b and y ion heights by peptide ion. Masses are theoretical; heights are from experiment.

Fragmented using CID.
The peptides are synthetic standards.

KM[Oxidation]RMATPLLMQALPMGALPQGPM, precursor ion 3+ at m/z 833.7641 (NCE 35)
247.111 3 y2
304.133 2 y3
368.186 2 b6^2+
432.191 1 y4
432.239 1 b3
473.254 2 b8^2+
529.244 30 y5
563.279 1 b4
595.316 5 b10^2+
634.316 2 b5
642.328 7 y6
659.346 5 b11^2+
694.864 6 b12^2+
713.365 4 y7
735.364 6 b6
751.406 54 b13^2+
770.387 10 y8
799.933 2 b14^2+
865.453 4 b15^2+
901.427 2 y9
929.482 6 b17^2+
945.501 1 b8
986.024 100 b18^2+
998.480 16 y10
1034.551 3 b19^2+
1098.580 30 b20^2+
1111.564 3 y11
1112.577 3 y21^2+
1127.091 40 b21^2+
1175.617 3 b22^2+
1182.601 1 y12
1189.625 1 b10
1310.660 3 y13
1388.721 1 b12
1441.700 1 y14
1501.805 1 b13
1554.784 1 y15
1764.921 1 y17

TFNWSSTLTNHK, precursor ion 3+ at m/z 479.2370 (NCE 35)
147.113 1 y1
249.123 14 b2
250.135 2 y4^2+
284.172 1 y2
306.677 1 y5^2+
357.201 1 y6^2+
363.166 1 b3
398.215 1 y3
400.717 2 y7^2+
444.233 4 y8^2+
499.262 5 y4
537.272 19 y9^2+
549.246 1 b4
594.294 100 y10^2+
612.346 2 y5
636.278 1 b5
645.299 1 b11^2+
667.828 14 y11^2+
713.394 1 y6
723.310 1 b6
800.426 2 y7
824.357 1 b7
887.458 4 y8
937.441 1 b8
1038.489 1 b9
1073.537 1 y9
1152.532 1 b10

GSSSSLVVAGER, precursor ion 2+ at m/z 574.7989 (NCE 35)
175.119 5 y1
232.093 2 b3
304.162 8 y2
319.125 7 b4
361.183 65 y3
372.224 1 y7^2+
406.157 7 b5
415.740 4 y8^2+
432.220 66 y4
459.256 19 y9^2+
502.772 14 y10^2+
519.241 23 b6
531.289 100 y5
546.288 9 y11^2+
618.309 29 b7
630.357 92 y6
717.378 27 b8
743.441 34 y7
788.415 38 b9
830.473 54 y8
845.436 5 b10
917.505 14 y9
974.479 11 b11
1004.537 3 y10

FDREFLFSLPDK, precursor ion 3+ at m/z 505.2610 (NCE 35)
147.113 1 y1
180.100 1 y3^2+
210.106 1 b3^2+
236.642 1 y4^2+
262.140 2 y2
263.103 6 b2
274.627 1 b4^2+
280.158 4 y5^2+
348.161 7 b5^2+
353.692 60 y6^2+
359.193 44 y3
404.703 61 b6^2+
410.234 10 y7^2+
419.204 7 b3
472.277 25 y4
478.237 60 b7^2+
483.768 11 y8^2+
521.753 8 b8^2+
548.246 8 b4
548.290 8 y9^2+
559.309 100 y5
578.295 16 b9^2+
626.340 7 y10^2+
626.822 7 b10^2+
683.854 3 y11^2+
684.335 4 b11^2+
695.315 21 b5
706.377 91 y6
808.399 49 b6
819.461 4 y7
955.467 6 b7
966.529 1 y8
1042.499 2 b8
1155.583 1 b9
1252.636 1 b10

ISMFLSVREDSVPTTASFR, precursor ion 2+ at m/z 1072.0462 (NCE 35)
322.187 1 y2
332.164 1 b3
409.219 2 y3
479.232 2 b4
480.257 3 y4
483.256 1 y9^2+
532.284 1 b9^2+
581.304 2 y5
592.316 1 b5
605.291 1 y11^2+
633.313 1 b11^2+
679.348 1 b6
682.352 1 y6
683.341 2 y12^2+
731.374 1 b13^2+
732.876 3 y13^2+
776.392 2 y14^2+
778.417 1 b7
779.405 34 y7
781.898 1 b14^2+
832.422 1 b15^2+
832.934 3 y15^2+
878.473 6 y8
906.468 5 y16^2+
911.456 1 b17^2+
934.518 6 b8
965.505 100 y9
1015.504 3 y18^2+
1063.560 66 b9
1080.532 10 y10
1178.587 95 b10
1209.575 12 y11
1265.620 7 b11
1364.688 29 b12
1365.676 16 y12
1464.744 1 y13
1551.776 1 y14
1562.788 2 b14
1663.836 1 b15
1664.860 1 y15
1734.873 3 b16
1811.929 1 y16
1821.905 2 b17
1968.974 6 b18

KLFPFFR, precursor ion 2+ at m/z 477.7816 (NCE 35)
175.119 2 y1
242.186 11 b2
283.658 2 y4^2+
317.192 1 b5^2+
322.187 1 y2
357.192 6 y5^2+
389.255 17 b3
413.734 1 y6^2+
469.256 75 y3
486.307 1 b4
566.309 74 y4
633.376 1 b5
713.377 100 y5
780.444 2 b6
826.461 77 y6

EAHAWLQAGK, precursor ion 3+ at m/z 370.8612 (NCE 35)
138.089 1 y3^2+
147.113 2 y1
169.577 1 b3^2+
201.087 1 b2
202.119 12 y4^2+
204.134 11 y2
205.095 1 b4^2+
258.661 7 y5^2+
275.171 83 y3
298.135 1 b5^2+
338.146 1 b3
354.677 17 b6^2+
387.219 7 y7^2+
403.230 100 y4
418.706 2 b7^2+
454.225 1 b8^2+
455.748 1 y8^2+
482.735 1 b9^2+
491.267 1 y9^2+
516.314 9 y5
595.262 1 b5
702.393 1 y6
708.346 2 b6
773.430 1 y7
836.405 1 b7

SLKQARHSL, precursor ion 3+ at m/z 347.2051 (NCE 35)
110.071 1 Imm-H
132.102 6 y1
165.113 1 b3^2+
201.123 16 b2
219.134 16 y2
229.142 1 b4^2+
292.169 1 y5^2+
329.218 2 b3
342.711 1 b6^2+
356.193 6 y3
356.198 6 y6^2+
411.241 58 b7^2+
420.246 100 y7^2+
454.757 43 b8^2+
457.277 1 b4
476.788 10 y8^2+
512.294 2 y4
528.314 1 b5
583.331 2 y5
684.415 1 b6
711.390 3 y6
821.474 1 b7

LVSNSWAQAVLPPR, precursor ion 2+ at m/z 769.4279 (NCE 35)
272.172 1 y2
300.192 1 b3
369.224 100 y3
414.235 1 b4
426.259 1 y8^2+
482.309 26 y4
501.267 1 b5
519.298 1 y9^2+
562.814 1 y10^2+
581.377 4 y5
619.836 1 y11^2+
652.414 6 y6
663.352 5 y12^2+
687.346 2 b6
712.886 1 y13^2+
758.383 1 b7
780.473 5 y7
851.510 8 y8
886.442 3 b8
957.479 6 b9
1037.589 4 y9
1056.547 19 b10
1124.621 3 y10
1169.631 95 b11
1238.664 1 y11
1266.684 1 b12
1325.696 2 y12
1363.737 1 b13

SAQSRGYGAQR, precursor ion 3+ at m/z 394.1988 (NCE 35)
152.092 1 y2^2+
159.076 10 b2
175.119 3 y1
187.611 1 y3^2+
216.122 1 y4^2+
265.638 1 b5^2+
287.135 1 b3
294.148 1 b6^2+
297.653 1 y5^2+
303.178 2 y2
326.164 1 y6^2+
374.167 7 b4
374.215 7 y3
375.680 12 b7^2+
404.191 2 b8^2+
404.215 2 y7^2+
431.236 9 y4
439.709 2 b9^2+
447.731 30 y8^2+
503.739 5 b10^2+
511.760 100 y9^2+
530.268 1 b5
547.279 3 y10^2+
587.290 1 b6
594.299 1 y5
651.321 1 y6
750.353 1 b7
807.374 1 b8
807.422 1 y7
878.411 1 b9

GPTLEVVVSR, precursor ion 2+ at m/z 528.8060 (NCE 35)
155.081 1 b2
175.119 4 y1
256.129 11 b3
262.151 25 y2
280.182 1 y5^2+
344.703 1 y6^2+
361.219 39 y3
369.213 13 b4
401.245 2 y7^2+
460.288 59 y4
498.256 21 b5
500.295 5 y9^2+
559.356 71 y5
597.324 28 b6
688.399 100 y6
696.393 26 b7
795.461 26 b8
801.483 34 y7
882.493 6 b9
902.531 17 y8
999.583 1 y9

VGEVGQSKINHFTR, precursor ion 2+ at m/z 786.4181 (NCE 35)
276.167 5 y2
286.140 9 b3
385.208 16 b4
393.211 17 b8^2+
423.235 22 y3
442.230 5 b5
560.294 36 y4
570.288 14 b6
594.318 34 y10^2+
643.852 69 y11^2+
657.320 35 b7
674.337 100 y5
699.362 30 b13^2+
708.373 33 y12^2+
736.884 44 y13^2+
898.499 23 b9
915.516 37 y7
1002.548 65 y8
1012.542 13 b10
1130.607 34 y9
1149.601 29 b11
1187.628 35 y10
1286.696 6 y11
1296.670 11 b12
1397.717 29 b13
1415.739 4 y12

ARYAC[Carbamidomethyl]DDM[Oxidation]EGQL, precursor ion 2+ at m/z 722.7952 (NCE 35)
228.146 1 b2
260.160 1 y2
317.182 1 y3
369.155 1 b6^2+
391.209 2 b3
426.669 1 b7^2+
446.225 1 y4
462.246 9 b4
500.187 1 b8^2+
564.708 5 b9^2+
593.219 10 b10^2+
593.260 10 y5
622.277 10 b5
657.248 100 b11^2+
687.277 1 y11^2+
708.287 2 y6
737.304 6 b6
823.314 4 y7
852.331 5 b7
983.344 6 y8
999.366 7 b8
1054.382 1 y9
1128.408 9 b9
1185.430 6 b10
1217.445 3 y10
1313.489 1 b11